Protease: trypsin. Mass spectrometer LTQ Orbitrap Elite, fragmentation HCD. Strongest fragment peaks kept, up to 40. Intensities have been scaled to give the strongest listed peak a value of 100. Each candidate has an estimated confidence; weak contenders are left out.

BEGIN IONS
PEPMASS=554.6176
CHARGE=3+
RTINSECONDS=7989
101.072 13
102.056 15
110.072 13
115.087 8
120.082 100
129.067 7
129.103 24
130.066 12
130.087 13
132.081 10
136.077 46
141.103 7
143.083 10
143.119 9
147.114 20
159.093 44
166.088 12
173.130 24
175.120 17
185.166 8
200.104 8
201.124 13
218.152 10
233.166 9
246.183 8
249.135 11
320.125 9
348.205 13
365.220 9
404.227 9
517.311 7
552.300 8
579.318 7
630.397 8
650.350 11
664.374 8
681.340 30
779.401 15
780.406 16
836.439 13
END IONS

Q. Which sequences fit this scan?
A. AAGANVDQVWADVFAK
Conf.: 99%

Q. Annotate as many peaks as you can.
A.
101.072: imm. Q
115.087: a2
120.082: imm. F
129.067: AG internal
129.103: y1-H2O
130.087: y1-NH3
143.083: b2
147.114: y1
159.093: imm. W
200.104: b3
201.124: y2-NH3
218.152: y2
365.220: y3
579.318: y5
650.350: y6
836.439: y7

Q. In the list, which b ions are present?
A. b2 and b3.

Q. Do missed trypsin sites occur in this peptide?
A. No site was missed.

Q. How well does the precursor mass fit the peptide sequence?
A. The calculated value is m/z 554.6142, and the resulting error is +6.0 ppm.